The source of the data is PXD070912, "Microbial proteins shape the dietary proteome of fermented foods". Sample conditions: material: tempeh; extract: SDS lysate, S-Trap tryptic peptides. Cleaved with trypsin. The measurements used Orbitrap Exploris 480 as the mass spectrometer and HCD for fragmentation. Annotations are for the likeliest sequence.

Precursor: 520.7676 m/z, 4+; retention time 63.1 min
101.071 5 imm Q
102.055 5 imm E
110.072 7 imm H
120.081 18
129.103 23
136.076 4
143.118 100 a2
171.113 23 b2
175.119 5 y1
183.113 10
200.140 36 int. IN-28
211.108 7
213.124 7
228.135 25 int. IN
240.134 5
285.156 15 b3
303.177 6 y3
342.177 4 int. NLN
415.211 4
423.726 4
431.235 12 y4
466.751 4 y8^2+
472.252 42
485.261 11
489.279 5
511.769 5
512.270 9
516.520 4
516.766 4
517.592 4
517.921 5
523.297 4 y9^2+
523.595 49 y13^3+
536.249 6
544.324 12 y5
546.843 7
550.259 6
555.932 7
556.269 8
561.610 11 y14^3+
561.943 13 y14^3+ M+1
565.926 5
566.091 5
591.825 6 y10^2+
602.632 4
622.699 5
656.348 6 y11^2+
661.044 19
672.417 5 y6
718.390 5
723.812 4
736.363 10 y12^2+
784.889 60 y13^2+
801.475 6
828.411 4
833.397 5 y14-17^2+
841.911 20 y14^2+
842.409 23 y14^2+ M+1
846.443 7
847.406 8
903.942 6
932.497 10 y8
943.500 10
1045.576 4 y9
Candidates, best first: {"GINLNPC(+57.02)EHIMEKIQAGR": 0.99}
Modifications: carbamidomethylation on C7
Molecular formula: C87H146N28O27S2
Precursor error: +2.8 ppm
Share of listed intensity explained: 62%
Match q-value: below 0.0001
Order taken from the database: G1-I2, M11-E12, A16-G17